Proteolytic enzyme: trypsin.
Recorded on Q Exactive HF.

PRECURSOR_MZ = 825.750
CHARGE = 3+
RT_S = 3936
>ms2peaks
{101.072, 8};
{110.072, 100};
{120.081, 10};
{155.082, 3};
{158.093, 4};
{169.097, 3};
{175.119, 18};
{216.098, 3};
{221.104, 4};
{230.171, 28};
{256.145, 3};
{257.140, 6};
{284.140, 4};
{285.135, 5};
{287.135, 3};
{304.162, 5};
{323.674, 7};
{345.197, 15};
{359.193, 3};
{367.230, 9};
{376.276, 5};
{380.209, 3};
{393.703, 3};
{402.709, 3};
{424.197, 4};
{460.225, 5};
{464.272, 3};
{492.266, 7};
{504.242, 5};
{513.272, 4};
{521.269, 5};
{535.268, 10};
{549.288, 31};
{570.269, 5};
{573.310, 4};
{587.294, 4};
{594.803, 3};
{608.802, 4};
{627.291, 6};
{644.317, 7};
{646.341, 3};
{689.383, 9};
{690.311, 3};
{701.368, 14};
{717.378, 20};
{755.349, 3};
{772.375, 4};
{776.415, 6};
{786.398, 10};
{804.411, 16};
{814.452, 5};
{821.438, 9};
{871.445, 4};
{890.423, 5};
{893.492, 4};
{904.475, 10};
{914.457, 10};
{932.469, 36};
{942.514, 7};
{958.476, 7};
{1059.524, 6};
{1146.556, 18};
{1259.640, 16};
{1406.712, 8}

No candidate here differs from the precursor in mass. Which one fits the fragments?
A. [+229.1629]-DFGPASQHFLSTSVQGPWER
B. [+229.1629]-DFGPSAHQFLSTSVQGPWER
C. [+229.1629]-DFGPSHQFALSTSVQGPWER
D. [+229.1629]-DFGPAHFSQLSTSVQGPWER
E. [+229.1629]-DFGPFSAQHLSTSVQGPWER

Option: A; peptide: [+229.1629]-DFGPASQHFLSTSVQGPWER. The matched b and y ions number 20 for A, 18 for B, 15 for C, 16 for D and 15 for E.

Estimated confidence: near certain, 99%
Peak identities:
immonium Q	101.072
immonium H	110.072
immonium F	120.081
internal GP	155.082
y1-NH3	158.093
internal PA	169.097
y1	175.119
internal SQ	216.098
intact tag	230.171
internal PW-CO	256.145
internal HF-CO	257.140
internal PW	284.140
internal HF	285.135
y2-NH3	287.135
y2	304.162
b1	345.197
internal ASQH	424.197
a2	464.272
b2	492.266
b8(2+)	535.268
b3	549.288
y4-NH3	570.269
y4	587.294
b9(2+)	608.802
y5-NH3	627.291
y5	644.317
b4	646.341
a5	689.383
b5	717.378
y6-NH3	755.349
y6	772.375
a6	776.415
b6-H2O	786.398
b6	804.411
y7	871.445
a7	904.475
b7-H2O	914.457
b7	932.469
y8	958.476
y9	1059.524
y10	1146.556
y11	1259.640
y12	1406.712